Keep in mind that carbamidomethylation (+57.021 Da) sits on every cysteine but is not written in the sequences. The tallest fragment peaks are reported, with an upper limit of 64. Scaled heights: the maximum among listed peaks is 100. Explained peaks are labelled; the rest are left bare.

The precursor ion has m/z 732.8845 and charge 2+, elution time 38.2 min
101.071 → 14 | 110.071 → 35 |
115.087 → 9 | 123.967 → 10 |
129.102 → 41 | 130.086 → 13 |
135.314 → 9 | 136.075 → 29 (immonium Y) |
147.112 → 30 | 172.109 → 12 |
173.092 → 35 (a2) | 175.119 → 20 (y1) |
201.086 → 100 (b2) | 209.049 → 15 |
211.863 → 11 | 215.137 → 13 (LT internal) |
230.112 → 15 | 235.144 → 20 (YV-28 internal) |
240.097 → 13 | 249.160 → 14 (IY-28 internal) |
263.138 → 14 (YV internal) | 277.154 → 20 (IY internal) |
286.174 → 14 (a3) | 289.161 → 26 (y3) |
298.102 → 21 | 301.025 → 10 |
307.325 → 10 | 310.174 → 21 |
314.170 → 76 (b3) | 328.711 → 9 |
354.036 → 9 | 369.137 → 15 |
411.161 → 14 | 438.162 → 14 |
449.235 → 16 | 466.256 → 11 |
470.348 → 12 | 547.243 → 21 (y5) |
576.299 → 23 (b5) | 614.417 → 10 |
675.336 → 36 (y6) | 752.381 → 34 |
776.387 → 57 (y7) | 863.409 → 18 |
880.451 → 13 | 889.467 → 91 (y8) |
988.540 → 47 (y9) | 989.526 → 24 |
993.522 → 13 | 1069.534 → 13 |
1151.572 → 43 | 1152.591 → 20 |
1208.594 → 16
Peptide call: AEIYVLTKEEGGR (99%)
Calculated mass: 1463.7620 Da | Bonds covered: 9 of 12 | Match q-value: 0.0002 | Source protein: Elongation factor Tu (tufB, A0A0K2G9S8) | Location: 314-326 | Stretches of unproven order: A1-E2

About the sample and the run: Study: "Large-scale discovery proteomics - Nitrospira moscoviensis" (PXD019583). Species of origin: Nitrospira moscoviensis. The sample: run type: fraction series; strain: M-1; genome: NZ_CP011801.1; material: cells; medium: NOB mineral salts medium with nitrite; setting: membrane bioreactor, steady state; extract: soluble protein fraction, high pH reversed-phase fractionated; fraction: high pH fraction 3. The sample was digested using trypsin. Mass spectrometer used: Q Exactive.